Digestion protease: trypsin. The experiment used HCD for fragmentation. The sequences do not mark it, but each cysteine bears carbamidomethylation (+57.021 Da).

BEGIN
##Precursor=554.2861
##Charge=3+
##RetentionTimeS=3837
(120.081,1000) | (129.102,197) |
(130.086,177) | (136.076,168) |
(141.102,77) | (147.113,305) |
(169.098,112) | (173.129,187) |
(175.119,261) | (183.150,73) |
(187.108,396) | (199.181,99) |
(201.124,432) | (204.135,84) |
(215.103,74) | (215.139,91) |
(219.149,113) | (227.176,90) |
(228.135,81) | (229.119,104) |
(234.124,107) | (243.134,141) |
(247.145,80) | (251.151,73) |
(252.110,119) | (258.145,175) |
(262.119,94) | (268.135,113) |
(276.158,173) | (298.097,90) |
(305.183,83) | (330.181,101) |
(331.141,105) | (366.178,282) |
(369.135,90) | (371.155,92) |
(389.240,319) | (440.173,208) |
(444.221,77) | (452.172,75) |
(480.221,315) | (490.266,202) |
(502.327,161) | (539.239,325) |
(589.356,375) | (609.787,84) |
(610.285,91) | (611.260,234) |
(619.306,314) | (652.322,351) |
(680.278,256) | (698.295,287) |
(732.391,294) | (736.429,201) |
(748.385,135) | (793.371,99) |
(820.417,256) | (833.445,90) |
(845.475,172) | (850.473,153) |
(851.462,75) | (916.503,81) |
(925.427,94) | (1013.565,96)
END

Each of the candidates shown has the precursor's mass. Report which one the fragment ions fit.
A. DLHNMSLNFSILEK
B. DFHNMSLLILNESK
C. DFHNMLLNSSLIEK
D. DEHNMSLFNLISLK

Answer: A
Counting the matched b and y ions gives 13 for A, 1 for B, 5 for C and 1 for D.

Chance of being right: 99%
Peak annotations: 120.081 [imm F], 201.124 [a2], 589.356 [y5], 389.240 [y3], 480.221 [b4], 147.113 [y1], 698.295 [b6], 366.178 [b3], 680.278 [b6-H2O], 611.260 [b5], 736.429 [y6], 129.102 [y1-H2O], 130.086 [y1-NH3], 258.145 [y2-H2O], 276.158 [y2], 502.327 [y4], 850.473 [y7], 243.134 [LE internal], 252.110 [HN internal], 234.124 [NF-CO internal], 229.119 [b2], 199.181 [IL-CO internal], 793.371 [b7-H2O], 925.427 [b8], 262.119 [NF internal], 215.139 [LE-CO internal], 833.445 [y7-NH3], 227.176 [IL internal], 228.135 [LN internal], 251.151 [LH internal]